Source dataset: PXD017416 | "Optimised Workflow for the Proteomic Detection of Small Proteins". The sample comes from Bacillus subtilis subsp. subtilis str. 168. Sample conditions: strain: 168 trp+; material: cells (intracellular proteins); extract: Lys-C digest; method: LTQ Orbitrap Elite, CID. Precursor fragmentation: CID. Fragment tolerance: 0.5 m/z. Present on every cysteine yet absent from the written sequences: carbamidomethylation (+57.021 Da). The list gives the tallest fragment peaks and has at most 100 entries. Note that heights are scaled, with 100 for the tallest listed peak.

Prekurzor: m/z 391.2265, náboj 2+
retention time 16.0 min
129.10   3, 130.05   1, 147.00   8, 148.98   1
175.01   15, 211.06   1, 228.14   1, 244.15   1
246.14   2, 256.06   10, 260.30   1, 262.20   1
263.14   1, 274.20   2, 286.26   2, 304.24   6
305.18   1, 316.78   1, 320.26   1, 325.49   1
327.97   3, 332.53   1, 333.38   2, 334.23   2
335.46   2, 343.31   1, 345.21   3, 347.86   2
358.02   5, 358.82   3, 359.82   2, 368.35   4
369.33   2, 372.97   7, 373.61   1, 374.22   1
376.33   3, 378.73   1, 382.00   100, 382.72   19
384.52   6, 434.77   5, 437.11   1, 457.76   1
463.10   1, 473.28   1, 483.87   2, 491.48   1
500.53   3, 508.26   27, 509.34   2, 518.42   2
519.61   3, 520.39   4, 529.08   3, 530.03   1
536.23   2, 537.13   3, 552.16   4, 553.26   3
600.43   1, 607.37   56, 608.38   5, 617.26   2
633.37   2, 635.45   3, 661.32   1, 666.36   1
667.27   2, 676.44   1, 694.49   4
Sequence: SSVYVVK
Est. probability: 99%
Calculated monoisotopic mass: 780.4382 Da | Backbone bonds with an ion: 5 of 6 | Organism: Bacillus subtilis | Residues the ladder does not order: none
Fragment annotation: 382.00 = precursor-H2O 2+ | 607.37 = y(5) | 508.26 = y(4) | 175.01 = b(2) | 256.06 = b(3)-H2O | 608.38 = y(5) iso1 | 694.49 = y(6) | 635.45 = b(6) | 129.10 = y(1)-H2O | 345.21 = y(3) | 509.34 = y(4) iso1 | 274.20 = b(3)